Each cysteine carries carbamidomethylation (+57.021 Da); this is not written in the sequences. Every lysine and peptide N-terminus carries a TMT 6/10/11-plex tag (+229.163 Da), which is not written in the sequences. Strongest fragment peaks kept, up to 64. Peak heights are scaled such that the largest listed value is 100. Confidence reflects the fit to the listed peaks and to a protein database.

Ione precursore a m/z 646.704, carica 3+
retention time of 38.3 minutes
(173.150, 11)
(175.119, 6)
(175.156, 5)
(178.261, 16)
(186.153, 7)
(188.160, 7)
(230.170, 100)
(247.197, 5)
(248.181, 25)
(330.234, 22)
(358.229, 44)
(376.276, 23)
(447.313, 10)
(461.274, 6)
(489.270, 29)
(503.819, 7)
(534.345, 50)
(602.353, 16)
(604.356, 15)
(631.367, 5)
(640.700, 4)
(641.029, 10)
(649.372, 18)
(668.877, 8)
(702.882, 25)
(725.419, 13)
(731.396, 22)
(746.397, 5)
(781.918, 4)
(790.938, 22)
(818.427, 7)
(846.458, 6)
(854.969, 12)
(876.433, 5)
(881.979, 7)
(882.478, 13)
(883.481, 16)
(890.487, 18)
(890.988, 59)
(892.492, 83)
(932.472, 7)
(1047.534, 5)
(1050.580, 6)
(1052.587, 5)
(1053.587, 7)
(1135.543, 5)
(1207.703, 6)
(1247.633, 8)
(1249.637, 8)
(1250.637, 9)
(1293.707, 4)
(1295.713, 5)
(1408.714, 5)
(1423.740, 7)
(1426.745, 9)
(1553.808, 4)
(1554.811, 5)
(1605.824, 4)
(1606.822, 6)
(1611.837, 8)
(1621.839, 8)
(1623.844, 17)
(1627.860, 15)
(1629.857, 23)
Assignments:
230.17  whole tag
330.23  a1
358.23  b1
376.28  y1
447.31  y2
461.27  a2
489.27  b2
503.82  y5(2+)
534.35  y3
602.35  b3
604.36  y7(2+)
631.37  y4-18
640.70  precursor-18(3+)
641.03  precursor-17(3+)
649.37  y4
668.88  y8(2+)
702.88  b8(2+)
725.42  y9(2+)
731.40  b4
746.40  b9(2+)
781.92  b10(2+)
790.94  y10(2+)
818.43  b5
932.47  b6
1207.70  y7
Possible peptides:
1. QMLESNKDSAK | confident
Mods: only the fixed ones; Formula: C74[13C]12H147N18[15N]3O26S; Calculated monoisotopic mass: 1937.0860 Da; Taxon: Cricetulus griseus

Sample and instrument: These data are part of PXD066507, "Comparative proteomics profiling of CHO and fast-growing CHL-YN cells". Organism of origin: Cricetulus griseus. Sample conditions: tmt channels: CHO-K1-IgG cells, CHL-YN-IgG cells, lung tissue (triplicates); fraction: 12. The digesting enzyme was trypsin. Acquisition details: instrument Orbitrap Fusion Lumos, fragmentation HCD.